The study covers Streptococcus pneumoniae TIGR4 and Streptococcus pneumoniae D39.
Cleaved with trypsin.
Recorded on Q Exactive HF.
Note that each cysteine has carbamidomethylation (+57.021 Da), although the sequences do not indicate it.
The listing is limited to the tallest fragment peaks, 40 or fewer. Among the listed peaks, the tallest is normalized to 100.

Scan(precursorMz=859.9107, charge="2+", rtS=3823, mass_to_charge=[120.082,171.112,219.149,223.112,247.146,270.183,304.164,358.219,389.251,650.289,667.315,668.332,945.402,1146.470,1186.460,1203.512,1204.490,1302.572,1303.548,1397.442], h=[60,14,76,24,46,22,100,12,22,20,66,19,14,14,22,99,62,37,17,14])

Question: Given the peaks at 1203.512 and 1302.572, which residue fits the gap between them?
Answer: The gap comes to 99.060. The residue that fits is valine (V), residue mass 99.068.

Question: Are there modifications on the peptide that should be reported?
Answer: The answer is no.

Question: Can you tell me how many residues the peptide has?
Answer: The peptide is 15 residues long.

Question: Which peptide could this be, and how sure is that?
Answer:
1) FVGLVGSNYDQSYNR | firm, 99%

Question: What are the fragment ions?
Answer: 304.164 b3+; 1203.512 y10+; 219.149 a2+; 667.315 y5+; 120.082 F immonium; 247.146 b2+; 1302.572 y11+; 270.183 int. VGL; 1186.460 y10-NH3+; 650.289 y5-NH3+; 945.402 y7+; 171.112 int. GL; 1146.470 y9+

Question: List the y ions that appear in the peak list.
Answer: y5, y7, y9, y10 and y11.

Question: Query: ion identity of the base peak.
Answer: At m/z 304.164: b3+, corresponding to the first 3 residues (FVG), charge 1+.

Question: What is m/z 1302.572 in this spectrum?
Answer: The ion at m/z 1302.572 is y11+, corresponding to the last 11 residues (VGSNYDQSYNR), charge 1+.